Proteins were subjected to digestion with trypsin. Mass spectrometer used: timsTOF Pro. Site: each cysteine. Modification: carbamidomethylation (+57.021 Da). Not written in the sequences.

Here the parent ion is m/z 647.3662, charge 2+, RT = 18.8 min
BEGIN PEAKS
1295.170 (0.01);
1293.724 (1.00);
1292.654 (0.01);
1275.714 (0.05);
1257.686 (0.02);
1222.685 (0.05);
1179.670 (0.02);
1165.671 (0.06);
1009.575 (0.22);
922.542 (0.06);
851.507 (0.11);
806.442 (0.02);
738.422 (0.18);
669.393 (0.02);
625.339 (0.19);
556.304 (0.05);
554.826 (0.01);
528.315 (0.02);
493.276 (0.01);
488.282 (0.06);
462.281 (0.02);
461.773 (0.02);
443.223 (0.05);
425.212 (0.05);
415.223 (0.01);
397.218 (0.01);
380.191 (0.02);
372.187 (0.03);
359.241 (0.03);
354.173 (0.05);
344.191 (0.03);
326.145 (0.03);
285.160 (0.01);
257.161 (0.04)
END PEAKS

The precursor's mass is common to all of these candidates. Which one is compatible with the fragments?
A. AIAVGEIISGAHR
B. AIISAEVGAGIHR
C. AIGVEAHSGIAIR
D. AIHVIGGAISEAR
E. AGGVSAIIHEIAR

E, namely AGGVSAIIHEIAR. Match counts for b and y ions: 1 for A, 1 for B, 2 for C, 1 for D and 17 for E.

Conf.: very high, 99%
Labelled peaks: 359.241 (y_3), 488.282 (y_4), 625.339 (y_5), 738.422 (y_6), 851.507 (y_7), 922.542 (y_8), 461.773 (y_8 2+), 1009.575 (y_9), 554.826 (y_10 2+), 1165.671 (y_11), 1222.685 (y_12), 285.160 (b_4), 372.187 (b_5), 443.223 (b_6), 556.304 (b_7), 669.393 (b_8), 806.442 (b_9), 354.173 (b_5-H2O), 425.212 (b_6-H2O), 257.161 (a_4), 344.191 (a_5), 528.315 (a_7), 1293.724 (prec), 380.191 (int IHE), 493.276 (int IIHE)